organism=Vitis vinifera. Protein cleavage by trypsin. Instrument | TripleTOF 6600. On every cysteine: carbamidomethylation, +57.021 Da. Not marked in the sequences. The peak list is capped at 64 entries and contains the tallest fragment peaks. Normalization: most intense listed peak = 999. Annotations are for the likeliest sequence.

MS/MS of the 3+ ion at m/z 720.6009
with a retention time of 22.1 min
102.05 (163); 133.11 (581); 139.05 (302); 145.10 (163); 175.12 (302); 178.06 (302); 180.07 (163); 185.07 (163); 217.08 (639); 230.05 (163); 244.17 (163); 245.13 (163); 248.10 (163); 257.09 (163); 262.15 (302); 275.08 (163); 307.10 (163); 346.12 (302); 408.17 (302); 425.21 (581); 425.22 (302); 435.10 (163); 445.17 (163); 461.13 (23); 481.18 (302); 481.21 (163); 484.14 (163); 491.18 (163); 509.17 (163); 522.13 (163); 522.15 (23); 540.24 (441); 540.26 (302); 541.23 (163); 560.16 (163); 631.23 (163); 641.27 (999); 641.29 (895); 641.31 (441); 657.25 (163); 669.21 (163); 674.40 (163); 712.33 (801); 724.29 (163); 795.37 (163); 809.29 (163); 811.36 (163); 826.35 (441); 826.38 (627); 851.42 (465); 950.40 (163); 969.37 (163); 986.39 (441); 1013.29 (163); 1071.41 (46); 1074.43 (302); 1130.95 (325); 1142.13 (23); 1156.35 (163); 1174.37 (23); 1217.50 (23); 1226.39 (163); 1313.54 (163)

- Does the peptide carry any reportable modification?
  No, none to report.

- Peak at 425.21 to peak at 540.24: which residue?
  A difference of 115.03 is observed; it matches aspartate (D), residue mass 115.03.

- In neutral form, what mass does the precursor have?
  The calculation (m/z − 1.00728) × 3 returns 2158.781 Da.

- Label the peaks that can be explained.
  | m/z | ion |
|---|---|
| 102.05 | immonium E |
| 175.12 | y1 |
| 217.08 | b2 |
| 245.13 | y2-NH3 |
| 262.15 | y2 |
| 275.08 | internal CN |
| 346.12 | b3 |
| 408.17 | y3-NH3 |
| 425.21 | y3 |
| 435.10 | internal CCN |
| 491.18 | b4-H2O |
| 509.17 | b4 |
| 522.15 | internal CCNS |
| 540.24 | y4 |
| 541.23 | y4 13C |
| 641.29 | y5 |
| 657.25 | y12-H2O++ |
| 669.21 | b5 |
| 712.33 | y6 |
| 826.38 | y7 |
| 969.37 | y8-NH3 |
| 986.39 | y8 |
| 1013.29 | b8-NH3 |
| 1156.35 | b10-H2O |
| 1174.37 | b10 |
| 1217.50 | y11 |
| 1313.54 | y12-H2O |

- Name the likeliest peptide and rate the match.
  TDEYCCNSGSCNATDYSR (confident, 99%)

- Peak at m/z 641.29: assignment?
  At m/z 641.29 the ion is y5, which denotes the last 5 residues (TDYSR), charge 1+.

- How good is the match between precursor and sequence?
  The theoretical m/z is 720.5948, which gives an error of +8.4 ppm.

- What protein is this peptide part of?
  Thaumatin-like protein (Tl3, Q7XAU7), residues 173 to 190 (shared; other genes: 1).